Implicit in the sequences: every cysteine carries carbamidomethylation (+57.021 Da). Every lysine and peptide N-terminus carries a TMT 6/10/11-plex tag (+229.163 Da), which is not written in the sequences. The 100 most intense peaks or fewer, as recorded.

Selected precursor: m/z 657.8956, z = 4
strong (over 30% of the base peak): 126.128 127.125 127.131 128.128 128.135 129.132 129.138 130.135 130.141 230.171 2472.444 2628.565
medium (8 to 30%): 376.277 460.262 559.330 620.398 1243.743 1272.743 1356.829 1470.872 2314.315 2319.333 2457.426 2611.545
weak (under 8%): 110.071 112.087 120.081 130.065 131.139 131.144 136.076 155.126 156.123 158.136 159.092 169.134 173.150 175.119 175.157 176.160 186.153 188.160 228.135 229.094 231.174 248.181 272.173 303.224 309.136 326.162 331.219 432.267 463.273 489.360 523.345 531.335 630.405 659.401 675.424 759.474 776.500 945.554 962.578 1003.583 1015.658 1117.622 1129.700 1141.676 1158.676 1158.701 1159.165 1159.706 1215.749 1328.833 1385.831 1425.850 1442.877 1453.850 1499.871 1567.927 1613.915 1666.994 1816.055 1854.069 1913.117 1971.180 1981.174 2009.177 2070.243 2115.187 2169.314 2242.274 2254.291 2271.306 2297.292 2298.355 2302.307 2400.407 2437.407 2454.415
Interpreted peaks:
mz,ion
112.087,immonium R-NH3
120.081,immonium F
126.128,reporter
127.125,reporter
127.131,reporter
128.128,reporter
128.135,reporter
129.132,reporter
129.138,reporter
130.135,reporter
130.141,reporter
131.139,reporter
131.144,reporter
159.092,immonium W
230.171,whole tag
231.174,whole tag 13C
303.224,a1
331.219,b1
376.277,y1
432.267,a2
460.262,b2
523.345,y2
559.330,b3
620.398,y3
759.474,y4-NH3
776.500,y4
945.554,y5-NH3
962.578,y5
1015.658,b5
1129.700,b6
1141.676,y7-NH3
1158.701,y7
1159.706,y7 13C
1215.749,a7
1243.743,b7
1272.743,y8
1328.833,a8
1356.829,b8
1385.831,y9
1442.877,a9
1453.850,b9-NH3
1470.872,b9
1499.871,y10
1567.927,b10
1613.915,y11
1666.994,b11
1971.180,y12
1981.174,a13
2009.177,b13
2070.243,y13
2169.314,y14
2298.355,y15
2628.565,parent
Proposed peptides:
- TEVVKNNLNPVWRPFK - secure
Modified residues: only the fixed ones
Formula: C114[13C]12H201N28[15N]3O29
Precursor error: +0.5 ppm
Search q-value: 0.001
Protein: Copine-3 (CPNE3, O75131)
Organism: Homo sapiens

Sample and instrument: The sample comes from Homo sapiens. Sample details: strain: iPSC line with NKX2-1 GFP and SFTPC tdTomato reporters; material: iPSC-derived alveolar epithelial type 2 cells; genotype: doxycycline-inducible KRAS G12D in AAVS1; extract: whole proteome; tmt mix: doxycycline vs vehicle. The digestion used trypsin. Source instrument: Q Exactive HF-X. Charge deconvolution was applied to those fragments whose charge was readable.